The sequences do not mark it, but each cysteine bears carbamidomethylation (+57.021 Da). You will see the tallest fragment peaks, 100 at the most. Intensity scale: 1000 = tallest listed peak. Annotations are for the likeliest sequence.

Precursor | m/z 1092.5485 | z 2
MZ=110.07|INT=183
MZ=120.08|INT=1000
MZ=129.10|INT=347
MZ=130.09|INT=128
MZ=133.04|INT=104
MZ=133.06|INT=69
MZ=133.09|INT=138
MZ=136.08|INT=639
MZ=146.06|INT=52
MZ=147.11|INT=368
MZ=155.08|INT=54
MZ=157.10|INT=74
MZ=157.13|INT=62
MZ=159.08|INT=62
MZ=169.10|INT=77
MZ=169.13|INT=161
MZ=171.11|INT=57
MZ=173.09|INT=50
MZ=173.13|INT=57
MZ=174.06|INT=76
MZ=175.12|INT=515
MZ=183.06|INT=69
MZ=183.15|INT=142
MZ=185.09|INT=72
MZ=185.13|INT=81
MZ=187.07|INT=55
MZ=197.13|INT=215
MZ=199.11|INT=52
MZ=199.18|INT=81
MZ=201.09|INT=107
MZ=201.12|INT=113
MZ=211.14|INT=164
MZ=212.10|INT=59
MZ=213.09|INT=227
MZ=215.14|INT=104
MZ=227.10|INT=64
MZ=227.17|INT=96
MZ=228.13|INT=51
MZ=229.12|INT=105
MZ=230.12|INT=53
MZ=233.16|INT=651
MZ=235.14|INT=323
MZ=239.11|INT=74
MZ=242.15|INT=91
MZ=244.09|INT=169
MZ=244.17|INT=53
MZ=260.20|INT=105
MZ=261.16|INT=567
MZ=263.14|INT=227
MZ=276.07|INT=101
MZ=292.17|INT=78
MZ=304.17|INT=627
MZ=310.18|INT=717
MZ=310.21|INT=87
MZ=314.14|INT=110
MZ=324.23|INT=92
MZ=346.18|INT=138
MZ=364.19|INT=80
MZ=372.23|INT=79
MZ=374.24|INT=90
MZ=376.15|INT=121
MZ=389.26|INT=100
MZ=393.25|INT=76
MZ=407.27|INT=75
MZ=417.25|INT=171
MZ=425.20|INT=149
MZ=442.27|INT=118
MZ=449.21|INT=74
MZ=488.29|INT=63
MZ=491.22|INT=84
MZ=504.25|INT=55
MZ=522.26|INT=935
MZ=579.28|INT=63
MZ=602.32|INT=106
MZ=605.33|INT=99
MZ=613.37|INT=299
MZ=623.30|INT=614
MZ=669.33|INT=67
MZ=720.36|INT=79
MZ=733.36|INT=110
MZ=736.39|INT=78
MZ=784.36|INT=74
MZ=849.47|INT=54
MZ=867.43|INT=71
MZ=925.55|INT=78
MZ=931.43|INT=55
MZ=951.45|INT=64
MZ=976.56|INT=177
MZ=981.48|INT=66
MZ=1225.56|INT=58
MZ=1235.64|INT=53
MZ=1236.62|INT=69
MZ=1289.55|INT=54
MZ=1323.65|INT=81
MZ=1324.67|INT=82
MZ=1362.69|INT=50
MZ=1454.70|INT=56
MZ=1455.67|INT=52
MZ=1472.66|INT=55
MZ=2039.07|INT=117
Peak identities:
F immonium	120.08
y4	522.26
y2	310.18
Y immonium	136.08
b3	304.17
y5	623.30
y1	147.11
a2	129.10
b4	417.25
y3	425.20
y1-NH3	130.09
int PDY	376.15
int TPD	314.14
a4	389.26
int FLL	374.24
y12	1323.65
y2-H2O	292.17
y6	736.39
b2	157.10
y11	1236.62
y4-H2O	504.25
y7	849.47
Candidate: GVFLLAEMSSEGNLITPDYK
Conf.: almost certain, 98%
Alternatives: none close
PTMs: none
Calculated monoisotopic mass: 2183.0820 Da
Bond coverage: 12 of 19

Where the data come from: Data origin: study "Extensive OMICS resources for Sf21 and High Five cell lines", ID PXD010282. Species listed for the study: Spodoptera frugiperda and Trichoplusia ni. Sample details: strain: Sf21; material: cells; extract: tryptic peptides, high pH reversed-phase prefractionated; method: MaxQuant Andromeda peak list, HCD FTMS. Peptides were produced with trypsin as the protease. Fragment peaks have been charge-reduced to 1+ wherever their charge could be determined.